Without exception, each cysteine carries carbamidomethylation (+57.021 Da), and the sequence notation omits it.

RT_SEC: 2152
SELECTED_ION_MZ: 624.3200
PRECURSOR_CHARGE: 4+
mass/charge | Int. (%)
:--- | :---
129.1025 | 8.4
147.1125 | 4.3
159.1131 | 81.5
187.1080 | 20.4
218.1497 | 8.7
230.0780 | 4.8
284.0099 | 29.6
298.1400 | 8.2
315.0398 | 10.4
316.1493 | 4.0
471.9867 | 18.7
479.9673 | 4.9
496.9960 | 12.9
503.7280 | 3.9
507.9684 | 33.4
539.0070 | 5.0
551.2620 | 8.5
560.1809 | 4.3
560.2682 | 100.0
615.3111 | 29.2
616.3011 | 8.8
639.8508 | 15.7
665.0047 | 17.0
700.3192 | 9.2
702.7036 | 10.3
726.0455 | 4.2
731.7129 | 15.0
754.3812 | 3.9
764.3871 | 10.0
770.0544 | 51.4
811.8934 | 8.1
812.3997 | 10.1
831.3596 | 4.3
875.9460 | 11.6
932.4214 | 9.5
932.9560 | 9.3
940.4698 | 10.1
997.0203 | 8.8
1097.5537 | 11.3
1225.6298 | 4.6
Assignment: SVDSLLEKDNDHSRPDIQVQAK
Match confidence: 99%
Other contenders: none in contention
Modifications: none | Chemical formula: C104H172N32O39 | Bond coverage: 11 of 21 | Protein match: Probable arginine--tRNA ligase, mitochondrial (RARS2, Q5T160) | Protein's organism: Homo sapiens | Order not fixed by the main ion series: S1-V2, N10-D11, H12-Q20
Peaks accounted for: 147.11 [y1 +K]; 218.15 [y2 +A]; 639.85 [y11++]; 754.38 [y13++ +ND]; 811.89 [y14++ +D]; 875.95 [y15++ +K]; 940.47 [y16++ +E]; 997.02 [y17++ +L]; 665.00 [y17+++]; 702.70 [y18+++ +L]; 731.71 [y19+++ +S]; 770.05 [y20+++ +D]; 187.11 [b2 +SV]; 129.10 [y1-H2O]; 159.11 [a2]; 230.08 [internal DN]; 298.14 [internal DSL-H2O]; 316.15 [internal DSL]; 812.40 [y14++ isotope]

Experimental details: Sample species: Homo sapiens. The fragments were produced by HCD.